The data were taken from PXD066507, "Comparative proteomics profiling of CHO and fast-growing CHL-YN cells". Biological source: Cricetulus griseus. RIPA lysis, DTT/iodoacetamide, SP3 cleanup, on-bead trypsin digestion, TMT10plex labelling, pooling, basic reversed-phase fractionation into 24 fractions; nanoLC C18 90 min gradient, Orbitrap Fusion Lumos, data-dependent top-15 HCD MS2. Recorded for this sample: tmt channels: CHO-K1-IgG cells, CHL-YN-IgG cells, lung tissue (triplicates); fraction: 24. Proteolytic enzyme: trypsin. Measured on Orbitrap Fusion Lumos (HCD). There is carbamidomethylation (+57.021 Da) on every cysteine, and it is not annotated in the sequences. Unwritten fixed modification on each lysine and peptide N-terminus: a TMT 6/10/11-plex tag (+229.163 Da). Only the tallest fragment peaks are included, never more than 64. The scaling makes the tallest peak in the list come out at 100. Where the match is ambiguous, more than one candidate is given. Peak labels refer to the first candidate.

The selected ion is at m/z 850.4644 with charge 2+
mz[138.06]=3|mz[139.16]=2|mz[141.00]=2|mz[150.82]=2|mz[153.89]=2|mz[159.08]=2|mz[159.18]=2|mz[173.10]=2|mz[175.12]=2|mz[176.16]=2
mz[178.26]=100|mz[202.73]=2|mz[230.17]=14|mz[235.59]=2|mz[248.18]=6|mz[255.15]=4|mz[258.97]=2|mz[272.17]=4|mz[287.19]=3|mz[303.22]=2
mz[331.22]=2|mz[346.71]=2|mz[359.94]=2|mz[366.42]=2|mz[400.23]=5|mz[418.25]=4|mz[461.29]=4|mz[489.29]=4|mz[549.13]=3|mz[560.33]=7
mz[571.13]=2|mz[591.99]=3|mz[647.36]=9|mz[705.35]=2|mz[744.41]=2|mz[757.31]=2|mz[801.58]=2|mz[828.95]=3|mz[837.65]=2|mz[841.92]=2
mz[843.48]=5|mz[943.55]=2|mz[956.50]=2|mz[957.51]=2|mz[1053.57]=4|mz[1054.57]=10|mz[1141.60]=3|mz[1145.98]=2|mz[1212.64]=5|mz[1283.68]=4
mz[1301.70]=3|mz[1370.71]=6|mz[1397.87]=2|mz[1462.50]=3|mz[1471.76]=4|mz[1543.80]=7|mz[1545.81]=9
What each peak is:
| m/z | ion |
|---|---|
| 175.12 | y1 +R |
| 272.17 | y2 +P |
| 400.23 | y3 +Q |
| 1053.57 | y10 |
| 331.22 | b1 +T |
| 418.25 | b2 +S |
| 489.29 | b3 +A |
| 560.33 | b4 +A |
| 647.36 | b5 +S |
| 744.41 | b6 +P |
| 843.48 | b7 +V |
| 255.15 | y2-NH3 |
| 303.22 | a1 |
| 461.29 | a3 |
| 230.17 | tag ion |
Likeliest peptide: TSAASPVVASAEQPR - 0.99
Calculated monoisotopic mass: 1698.9104 Da | Mass error: +2.3 ppm | Share of listed intensity explained: 25% | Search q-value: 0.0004 | From protein: Protein phosphatase inhibitor 2 isoform X2 (Ppp1r2, A0A8C2MRA7) | Protein positions: 19-33 | Organism: Cricetulus griseus | Neutral mass: 1698.914 Da | Order not shown by the fragments: V8-E12